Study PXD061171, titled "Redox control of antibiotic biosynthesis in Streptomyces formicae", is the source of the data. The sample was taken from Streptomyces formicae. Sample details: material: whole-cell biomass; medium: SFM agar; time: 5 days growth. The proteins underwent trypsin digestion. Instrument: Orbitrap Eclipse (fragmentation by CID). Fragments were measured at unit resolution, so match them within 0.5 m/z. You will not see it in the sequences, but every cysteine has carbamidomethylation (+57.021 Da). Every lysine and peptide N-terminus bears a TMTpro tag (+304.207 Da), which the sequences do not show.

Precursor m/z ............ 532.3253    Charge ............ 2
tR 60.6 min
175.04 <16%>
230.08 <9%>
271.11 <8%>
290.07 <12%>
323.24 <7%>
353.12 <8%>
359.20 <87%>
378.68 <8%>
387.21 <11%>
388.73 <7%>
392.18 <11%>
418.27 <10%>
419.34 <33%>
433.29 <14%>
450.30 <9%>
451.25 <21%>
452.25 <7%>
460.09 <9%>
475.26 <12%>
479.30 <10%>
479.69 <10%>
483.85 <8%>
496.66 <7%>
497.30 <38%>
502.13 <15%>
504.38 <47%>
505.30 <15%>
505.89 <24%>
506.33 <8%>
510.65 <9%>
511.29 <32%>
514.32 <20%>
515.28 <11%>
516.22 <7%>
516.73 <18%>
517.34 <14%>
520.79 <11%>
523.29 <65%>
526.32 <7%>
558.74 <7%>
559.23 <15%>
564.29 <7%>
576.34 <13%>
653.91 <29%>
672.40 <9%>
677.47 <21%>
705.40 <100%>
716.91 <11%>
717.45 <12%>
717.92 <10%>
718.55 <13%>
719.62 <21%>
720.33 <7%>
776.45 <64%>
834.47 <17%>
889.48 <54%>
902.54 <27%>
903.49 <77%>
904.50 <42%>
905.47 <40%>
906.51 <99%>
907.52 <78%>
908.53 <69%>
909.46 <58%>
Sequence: SLAEALR (0.50); alternatively SLAEAIR (0.50)
The sequence fits with Ile and with Leu.
Precursor neutral mass: 1062.636 Da
Peak annotations (top candidate): y1 175.04 | y3 359.20 | b1 392.18 | parent-H2O 2+ 523.29 | y5 559.23 | b3 576.34 | y6 672.40 | b4 705.40 | b5 776.45 | b6 889.48